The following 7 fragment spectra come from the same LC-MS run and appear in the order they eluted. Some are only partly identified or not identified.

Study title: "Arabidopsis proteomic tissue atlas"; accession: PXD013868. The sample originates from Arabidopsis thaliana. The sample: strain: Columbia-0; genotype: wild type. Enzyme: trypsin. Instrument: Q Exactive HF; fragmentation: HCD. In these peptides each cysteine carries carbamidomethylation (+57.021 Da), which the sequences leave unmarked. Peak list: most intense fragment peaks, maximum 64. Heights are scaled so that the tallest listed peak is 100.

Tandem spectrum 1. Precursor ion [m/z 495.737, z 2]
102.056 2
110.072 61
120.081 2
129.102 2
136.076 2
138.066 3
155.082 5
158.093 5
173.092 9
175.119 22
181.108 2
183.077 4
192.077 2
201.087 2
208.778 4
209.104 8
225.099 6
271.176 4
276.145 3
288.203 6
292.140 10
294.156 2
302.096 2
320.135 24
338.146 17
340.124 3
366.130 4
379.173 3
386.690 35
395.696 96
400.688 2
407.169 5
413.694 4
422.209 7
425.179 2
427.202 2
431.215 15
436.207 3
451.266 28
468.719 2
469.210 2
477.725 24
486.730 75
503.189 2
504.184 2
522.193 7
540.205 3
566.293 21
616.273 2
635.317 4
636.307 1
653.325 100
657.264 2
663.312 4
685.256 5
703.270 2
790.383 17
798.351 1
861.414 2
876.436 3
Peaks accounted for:
| m/z | ion |
|---|---|
| 102.056 | a1 |
| 110.072 | H immonium |
| 136.076 | Y immonium |
| 158.093 | y1-NH3 |
| 173.092 | a2 |
| 175.119 | y1 |
| 181.108 | internal-AH-CO |
| 183.077 | b2-H2O |
| 201.087 | b2 |
| 209.104 | internal-AH |
| 225.099 | internal-HS |
| 271.176 | y2-NH3 |
| 288.203 | y2 |
| 320.135 | b3-H2O |
| 338.146 | b3 |
| 340.124 | internal-HSD |
| 366.130 | internal-SDY |
| 386.690 | y6-H2O²⁺ |
| 395.696 | y6²⁺ |
| 407.169 | b4-H2O |
| 422.209 | y7-H2O²⁺ |
| 425.179 | b4 |
| 431.215 | y7²⁺ |
| 451.266 | y3 |
| 486.730 | precursor-H2O²⁺ |
| 503.189 | internal-HSDY |
| 522.193 | b5-H2O |
| 540.205 | b5 |
| 566.293 | y4 |
| 635.317 | y5-H2O |
| 653.325 | y5 |
| 685.256 | b6-H2O |
| 703.270 | b6 |
| 790.383 | y6 |
| 861.414 | y7 |
ID: EAHSDYIR
Confidence in the match: 99%

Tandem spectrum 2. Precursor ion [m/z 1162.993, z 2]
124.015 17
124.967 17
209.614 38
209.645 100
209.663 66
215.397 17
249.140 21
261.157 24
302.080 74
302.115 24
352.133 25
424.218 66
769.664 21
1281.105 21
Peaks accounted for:
| m/z | ion |
|---|---|
| 261.157 | y3 |
| 352.133 | b3 |
| 424.218 | y4 |
ID: GFM(ox)AQGGDFSN(deam)GNGTGGESIYGGK
Confidence in the match: 30%
Other candidates: GFM(ox)AQGGDFSNGN(deam)GTGGESIYGGK (prob. 25%)

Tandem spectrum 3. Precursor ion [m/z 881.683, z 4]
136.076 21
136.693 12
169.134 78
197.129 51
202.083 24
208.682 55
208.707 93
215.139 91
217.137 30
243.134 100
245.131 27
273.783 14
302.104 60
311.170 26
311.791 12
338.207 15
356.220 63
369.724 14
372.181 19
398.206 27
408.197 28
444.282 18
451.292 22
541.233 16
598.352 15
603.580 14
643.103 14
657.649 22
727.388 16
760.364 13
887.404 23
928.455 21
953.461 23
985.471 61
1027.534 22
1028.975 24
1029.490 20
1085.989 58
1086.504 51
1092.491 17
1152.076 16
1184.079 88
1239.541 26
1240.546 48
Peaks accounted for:
| m/z | ion |
|---|---|
| 169.134 | internal-PV-CO |
| 197.129 | internal-PV |
| 202.083 | internal-SN |
| 215.139 | a2 |
| 243.134 | b2 |
| 311.170 | internal-PVN |
| 338.207 | b3-H2O |
| 356.220 | b3 |
| 398.206 | internal-PVNS |
| 451.292 | b4-H2O |
| 598.352 | b5 |
| 727.388 | b6 |
| 887.404 | y15²⁺ |
| 928.455 | b8 |
| 985.471 | y17²⁺ |
| 1027.534 | b9 |
| 1028.975 | y18²⁺ |
| 1085.989 | y19²⁺ |
| 1184.079 | y21²⁺ |
ID: EILIEESNVQPVNSPVTVCGDIHGQFHDLM(ox)K as its M+2 isotope
Confidence in the match: 85%

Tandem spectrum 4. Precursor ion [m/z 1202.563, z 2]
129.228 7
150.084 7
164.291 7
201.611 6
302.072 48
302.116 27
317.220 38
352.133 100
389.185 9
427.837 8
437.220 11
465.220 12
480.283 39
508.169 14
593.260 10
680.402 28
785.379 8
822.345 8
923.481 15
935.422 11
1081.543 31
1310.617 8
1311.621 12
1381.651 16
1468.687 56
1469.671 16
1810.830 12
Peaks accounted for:
| m/z | ion |
|---|---|
| 317.220 | y3 |
| 352.133 | b3 |
| 389.185 | internal-M(ox)IQ |
| 437.220 | a4 |
| 465.220 | b4 |
| 480.283 | y4 |
| 680.402 | y6 |
| 822.345 | b8 |
| 923.481 | y9 |
| 935.422 | b9 |
| 1081.543 | y11 |
| 1310.617 | y13 |
| 1311.621 | y13 iso1 |
| 1381.651 | y14 |
| 1468.687 | y15 |
| 1810.830 | y19 |
ID: GFM(ox)IQGGDISANDGTGGESIYGLK as its M+1 isotope
Confidence in the match: 99%

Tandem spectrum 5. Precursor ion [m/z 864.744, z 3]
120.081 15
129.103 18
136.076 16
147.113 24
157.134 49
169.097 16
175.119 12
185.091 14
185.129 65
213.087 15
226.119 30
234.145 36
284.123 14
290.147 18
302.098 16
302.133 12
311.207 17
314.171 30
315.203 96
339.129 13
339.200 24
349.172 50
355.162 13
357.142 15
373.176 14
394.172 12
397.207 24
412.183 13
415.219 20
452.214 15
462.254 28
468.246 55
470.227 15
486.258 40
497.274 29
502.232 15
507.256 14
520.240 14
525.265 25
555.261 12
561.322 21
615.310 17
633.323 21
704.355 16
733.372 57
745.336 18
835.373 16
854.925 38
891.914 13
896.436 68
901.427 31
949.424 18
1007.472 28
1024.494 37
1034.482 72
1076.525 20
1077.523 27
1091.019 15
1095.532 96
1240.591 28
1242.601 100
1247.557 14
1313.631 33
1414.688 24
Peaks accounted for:
| m/z | ion |
|---|---|
| 136.076 | Y immonium |
| 175.119 | y1 |
| 290.147 | y2 |
| 373.176 | y5²⁺ |
| 394.172 | b5-H2O |
| 412.183 | b5 |
| 497.274 | a6 |
| 507.256 | b6-H2O |
| 525.265 | b6 |
| 555.261 | y4 |
| 745.336 | y5 |
| 835.373 | y14²⁺ |
| 891.914 | y15²⁺ |
| 901.427 | y7 |
| 949.424 | y16²⁺ |
| 1034.482 | y18²⁺ |
| 1091.019 | y19²⁺ |
| 1247.557 | y10 |
| 1414.688 | b15-H2O |
ID: GEGPAIGIDLGTTYSCVGVW(kyn)QHDR
Confidence in the match: 40%

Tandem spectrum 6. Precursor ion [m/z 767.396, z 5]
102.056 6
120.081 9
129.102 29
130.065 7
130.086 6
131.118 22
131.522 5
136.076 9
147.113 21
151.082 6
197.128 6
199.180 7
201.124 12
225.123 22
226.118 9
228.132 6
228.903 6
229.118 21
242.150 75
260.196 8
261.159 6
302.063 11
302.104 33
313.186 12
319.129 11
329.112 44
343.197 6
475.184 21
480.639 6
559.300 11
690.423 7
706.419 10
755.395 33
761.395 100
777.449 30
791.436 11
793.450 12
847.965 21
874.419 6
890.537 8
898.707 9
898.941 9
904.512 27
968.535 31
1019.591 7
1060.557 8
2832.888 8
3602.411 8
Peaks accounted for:
| m/z | ion |
|---|---|
| 102.056 | E immonium |
| 120.081 | F immonium |
| 129.102 | y1-H2O |
| 130.086 | y1-NH3 |
| 136.076 | Y immonium |
| 147.113 | y1 |
| 225.123 | b2-NH3 |
| 226.118 | internal-AGP |
| 242.150 | b2 |
| 260.196 | y2 |
| 313.186 | b3 |
| 690.423 | y6 |
| 777.449 | y7 |
| 847.965 | y15²⁺ |
| 890.537 | y8 |
| 1019.591 | y9 |
| 1060.557 | y19-H2O²⁺ |
ID: IQAGPADKPM(ox)IYVEYKGEEKEFAAEEISSMVLIK as its M+3 isotope
Confidence in the match: 90%

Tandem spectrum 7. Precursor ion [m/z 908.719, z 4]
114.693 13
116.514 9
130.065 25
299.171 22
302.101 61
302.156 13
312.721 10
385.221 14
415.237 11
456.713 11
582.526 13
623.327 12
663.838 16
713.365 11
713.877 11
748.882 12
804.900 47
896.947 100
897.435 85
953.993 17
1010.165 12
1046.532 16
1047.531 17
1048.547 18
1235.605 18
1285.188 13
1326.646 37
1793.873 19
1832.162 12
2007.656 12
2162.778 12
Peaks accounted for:
| m/z | ion |
|---|---|
| 299.171 | internal-VAAG |
| 302.156 | b3 |
| 385.221 | y3 |
| 415.237 | b4 |
| 663.838 | b13²⁺ |
| 713.365 | b14²⁺ |
| 748.882 | b15²⁺ |
| 804.900 | y14²⁺ |
| 896.947 | y16²⁺ |
| 1048.547 | y30³⁺ |
| 1235.605 | y11 |
| 1326.646 | b13 |
ID: AVMLADM(ox)AHISGLVAAGVIPSPFEYADVVTTTTHK as its M+3 isotope
Confidence in the match: 90%